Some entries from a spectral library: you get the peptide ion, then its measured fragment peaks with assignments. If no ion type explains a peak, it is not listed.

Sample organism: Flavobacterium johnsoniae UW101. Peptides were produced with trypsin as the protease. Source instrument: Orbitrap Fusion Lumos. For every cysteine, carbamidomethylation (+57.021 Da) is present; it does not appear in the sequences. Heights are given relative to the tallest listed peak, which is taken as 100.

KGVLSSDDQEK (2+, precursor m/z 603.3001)
129.10	84	y1-H2O
130.09	14	y1-NH3
147.11	38	y1
186.12	18	b2
258.14	23	y2-H2O
276.15	18	y2
285.19	30	b3
318.09	15	internal-SDD
370.28	16	a4
387.18	13	y3-NH3
398.27	36	b4
404.21	27	y3
519.24	27	y4
594.29	16	p-H2O²⁺
594.79	17	p-NH3²⁺
687.36	20	b7
721.29	21	y6
802.39	26	b8
808.33	100	y7
921.41	81	y8
930.45	18	b9
1020.48	26	y9
1059.49	16	b10
1060.49	17	b10 iso1
1077.50	77	y10
Posterior probability: 99%